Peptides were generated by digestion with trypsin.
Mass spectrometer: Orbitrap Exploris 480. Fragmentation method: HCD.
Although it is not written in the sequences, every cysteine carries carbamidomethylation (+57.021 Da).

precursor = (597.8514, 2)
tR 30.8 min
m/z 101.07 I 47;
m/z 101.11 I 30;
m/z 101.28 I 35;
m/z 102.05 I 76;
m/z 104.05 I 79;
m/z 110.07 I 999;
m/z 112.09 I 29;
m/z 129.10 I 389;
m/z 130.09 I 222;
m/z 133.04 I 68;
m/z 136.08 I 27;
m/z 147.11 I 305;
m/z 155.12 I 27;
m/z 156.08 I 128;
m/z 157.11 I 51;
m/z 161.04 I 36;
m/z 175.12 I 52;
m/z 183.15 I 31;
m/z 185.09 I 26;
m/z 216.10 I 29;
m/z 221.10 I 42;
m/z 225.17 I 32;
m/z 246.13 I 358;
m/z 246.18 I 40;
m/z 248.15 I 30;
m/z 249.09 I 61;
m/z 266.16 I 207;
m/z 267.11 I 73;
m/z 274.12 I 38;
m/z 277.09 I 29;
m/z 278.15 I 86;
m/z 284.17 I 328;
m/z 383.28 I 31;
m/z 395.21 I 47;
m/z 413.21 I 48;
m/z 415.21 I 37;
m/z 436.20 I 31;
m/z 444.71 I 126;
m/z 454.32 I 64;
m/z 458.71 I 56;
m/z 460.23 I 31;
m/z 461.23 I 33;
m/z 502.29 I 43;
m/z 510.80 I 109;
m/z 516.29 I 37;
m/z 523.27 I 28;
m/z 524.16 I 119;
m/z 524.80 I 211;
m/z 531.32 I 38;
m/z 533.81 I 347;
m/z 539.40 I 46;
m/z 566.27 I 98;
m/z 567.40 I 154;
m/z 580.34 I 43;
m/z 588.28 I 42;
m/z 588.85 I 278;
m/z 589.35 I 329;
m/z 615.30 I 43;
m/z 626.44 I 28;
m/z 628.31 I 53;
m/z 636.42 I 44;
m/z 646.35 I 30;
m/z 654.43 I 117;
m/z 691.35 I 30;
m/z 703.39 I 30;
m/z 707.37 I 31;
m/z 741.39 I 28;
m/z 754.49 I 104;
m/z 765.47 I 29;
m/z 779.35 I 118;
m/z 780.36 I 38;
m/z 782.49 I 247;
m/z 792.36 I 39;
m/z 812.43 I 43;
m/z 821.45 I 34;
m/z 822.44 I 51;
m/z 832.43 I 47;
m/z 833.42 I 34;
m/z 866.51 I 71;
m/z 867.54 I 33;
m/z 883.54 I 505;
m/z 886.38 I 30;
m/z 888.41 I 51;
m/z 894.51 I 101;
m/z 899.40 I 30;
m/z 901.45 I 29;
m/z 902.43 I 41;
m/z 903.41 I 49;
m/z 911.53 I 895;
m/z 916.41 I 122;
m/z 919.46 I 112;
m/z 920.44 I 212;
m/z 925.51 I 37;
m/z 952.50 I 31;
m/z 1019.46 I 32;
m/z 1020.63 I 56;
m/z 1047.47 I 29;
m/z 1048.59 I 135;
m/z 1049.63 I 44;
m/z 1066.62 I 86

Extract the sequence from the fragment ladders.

The precursor ion at m/z 597.8514 carries charge 2+, so its neutral mass is 1193.688 Da.

The y-ion series, read from the C-terminus, with a start of 19.018 (water plus a proton):
y1 147.11: +128.09 = K
y2 284.17: +137.06 = H
y3 413.21: +129.04 = E
y5 628.31: +215.10 = a mass that would fit N + T, or Q + S
y6 741.39: +113.08 = L/I
y7 812.43: +71.04 = A
y8 925.51: +113.08 = L/I
From the final y ion to the whole peptide (MH+): 269.19 = a mass that would fit L/I + R

The b ladder begins at 1.007 (a proton) and is read from the N-terminus:
b? 383.28: +382.27 = an unread stretch
b? 454.32: +71.04 = A
b? 567.40: +113.08 = L/I
b? 654.43: +87.03 = S
b? 782.49: +128.06 = Q
b? 911.53: +129.04 = E
b? 1048.59: +137.06 = H
Delta (MH+ - H2O - last b): 128.09 = K

From these steps alone: [269.19]LALSQEHK. Read L as L or I.

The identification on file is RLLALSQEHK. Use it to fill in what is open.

269.19 = RL (calculated 269.185)
Its calculated mass is 1193.688 Da, and the precursor gives 1193.688.

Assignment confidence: 99%
Annotation: 147.11 is y1 +K, 284.17 is y2 +H, 413.21 is y3 +E, 628.31 is y5 +SQ, 741.39 is y6 +L, 812.43 is y7 +A, 925.51 is y8 +L, 383.28 is b3 +RLL, 454.32 is b4 +A, 567.40 is b5 +L, 654.43 is b6 +S, 782.49 is b7 +Q, 911.53 is b8 +E, 1048.59 is b9 +H, 524.80 is b9++, 129.10 is y1-H2O, 130.09 is y1-NH3, 266.16 is y2-H2O, 395.21 is y3-H2O, 523.27 is y4-H2O, 636.42 is b6-H2O, 765.47 is b7-NH3, 894.51 is b8-NH3, 516.29 is b9-NH3++, 539.40 is a5, 626.44 is a6, 754.49 is a7, 883.54 is a8, 588.85 is parent-H2O++, 589.35 is parent-NH3++, 216.10 is int. SQ, 267.11 is int. EH, 101.07 is immonium Q, 101.11 is immonium K, 102.05 is immonium E, 110.07 is immonium H, 112.09 is immonium R-NH3